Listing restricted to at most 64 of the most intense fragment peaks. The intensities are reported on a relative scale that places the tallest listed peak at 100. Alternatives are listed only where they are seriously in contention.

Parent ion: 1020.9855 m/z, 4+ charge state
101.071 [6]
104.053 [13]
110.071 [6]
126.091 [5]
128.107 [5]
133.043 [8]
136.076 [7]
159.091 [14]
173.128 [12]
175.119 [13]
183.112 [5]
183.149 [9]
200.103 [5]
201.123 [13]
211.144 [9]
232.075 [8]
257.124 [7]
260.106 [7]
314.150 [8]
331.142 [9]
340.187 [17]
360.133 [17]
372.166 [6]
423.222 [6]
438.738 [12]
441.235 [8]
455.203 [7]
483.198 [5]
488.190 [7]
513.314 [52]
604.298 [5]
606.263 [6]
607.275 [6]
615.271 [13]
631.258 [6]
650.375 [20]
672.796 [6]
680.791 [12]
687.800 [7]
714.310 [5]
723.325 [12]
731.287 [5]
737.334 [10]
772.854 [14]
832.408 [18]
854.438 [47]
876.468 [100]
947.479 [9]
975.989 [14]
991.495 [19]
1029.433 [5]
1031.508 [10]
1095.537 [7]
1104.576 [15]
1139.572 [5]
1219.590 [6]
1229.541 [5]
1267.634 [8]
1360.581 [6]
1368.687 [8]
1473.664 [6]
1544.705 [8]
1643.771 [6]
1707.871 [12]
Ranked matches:
* VTMNC(cam)SGK(ac)HTAMLAVC(cam)AQQGWPLETYLDPEHPLQR - 0.99
Modifications: carbamidomethylation on C5, acetylation on K8 and carbamidomethylation on C16 | Chemical formula: C176H274N50O54S4 | Precursor error: +0.4 ppm | Share of listed intensity explained: 88% | Protein: Asparaginase (SCO4185, Q9K4F5) | Location: 149-183 | Order not shown by the fragments: V1-T2, M3-A11, A17-Q19, P22-E24, P29-E30, P32-Q34
Annotation:
y1	175.119
y4	513.314
y5	650.375
y7	876.468
y7++	438.738
y8	991.495
y9	1104.576
y10	1267.634
y10+++	423.222
y11	1368.687
y14	1707.871
y14++	854.438
y15++	947.479
y16++	975.989
y19++	1139.572
y20++	1219.590
b2	201.123
b11	1229.541
b11++	615.271
b12	1360.581
b12++	680.791
b13	1473.664
b13++	737.334
b14	1544.705
b14++	772.854
b15	1643.771
y17-NH3++	1031.508
y18-NH3++	1095.537
b2-H2O	183.112
b3-H2O	314.150
b11-H2O++	606.263
a2	173.128
PL-CO internal	183.149
AQ internal	200.103
PL internal	211.144
C(cam)A internal	232.075
QQ internal	257.124
VC(cam) internal	260.106
AVC(cam) internal	331.142
PLE internal	340.187
C(cam)AQ internal	360.133
QGW internal	372.166
PLET internal	441.235
C(cam)AQQ internal	488.190
PLETY internal	604.298
immonium Q	101.071
immonium M	104.053
immonium H	110.071
immonium K(ac)-NH3	126.091
immonium C(cam)	133.043
immonium Y	136.076
immonium W	159.091

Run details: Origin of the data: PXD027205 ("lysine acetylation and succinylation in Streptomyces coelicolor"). Sample source (organism): Streptomyces coelicolor. Experimental condition: strain: M145; material: mycelium cells; medium: TSB with 50 mM glucose; time: log phase, 2 days. Peptides were produced with trypsin as the protease. The fragmentation method was HCD, and the measurements were made on Q Exactive HF-X.